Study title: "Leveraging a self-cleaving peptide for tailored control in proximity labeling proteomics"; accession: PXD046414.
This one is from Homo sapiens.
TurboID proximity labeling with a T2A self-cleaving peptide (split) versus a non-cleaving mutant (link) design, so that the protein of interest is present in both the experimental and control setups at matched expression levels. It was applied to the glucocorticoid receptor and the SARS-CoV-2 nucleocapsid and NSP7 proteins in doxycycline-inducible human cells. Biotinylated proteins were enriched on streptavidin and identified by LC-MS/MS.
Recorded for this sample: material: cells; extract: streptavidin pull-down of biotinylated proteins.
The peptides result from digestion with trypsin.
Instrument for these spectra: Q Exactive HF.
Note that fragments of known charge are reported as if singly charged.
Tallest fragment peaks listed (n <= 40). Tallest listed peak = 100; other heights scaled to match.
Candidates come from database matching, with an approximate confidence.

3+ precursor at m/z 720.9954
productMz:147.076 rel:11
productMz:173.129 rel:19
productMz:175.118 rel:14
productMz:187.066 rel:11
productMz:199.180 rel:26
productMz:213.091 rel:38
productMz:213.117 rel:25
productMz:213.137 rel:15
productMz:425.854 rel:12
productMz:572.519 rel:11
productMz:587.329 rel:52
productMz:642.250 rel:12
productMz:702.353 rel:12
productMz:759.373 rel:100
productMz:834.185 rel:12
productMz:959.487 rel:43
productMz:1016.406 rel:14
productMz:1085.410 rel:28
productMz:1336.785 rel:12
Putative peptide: SSGGSEHSTEGSVSLGDGQLNR (90%)
Elemental formula: C84H137N29O38
Calculated monoisotopic mass: 2159.9679 Da
Precursor mass error: -1.6 ppm
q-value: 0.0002
Protein's organism: Homo sapiens
Precursor neutral mass: 2159.964 Da
Fragment matches:
productMz:147.076 rel:11 assignment:a2
productMz:173.129 rel:19 assignment:none
productMz:175.118 rel:14 assignment:y1
productMz:187.066 rel:11 assignment:none
productMz:199.180 rel:26 assignment:none
productMz:213.091 rel:38 assignment:none
productMz:213.117 rel:25 assignment:none
productMz:213.137 rel:15 assignment:none
productMz:425.854 rel:12 assignment:none
productMz:572.519 rel:11 assignment:none
productMz:587.329 rel:52 assignment:y5
productMz:642.250 rel:12 assignment:b7
productMz:702.353 rel:12 assignment:y6
productMz:759.373 rel:100 assignment:y7
productMz:834.185 rel:12 assignment:none
productMz:959.487 rel:43 assignment:y9
productMz:1016.406 rel:14 assignment:b11
productMz:1085.410 rel:28 assignment:b12-H2O
productMz:1336.785 rel:12 assignment:none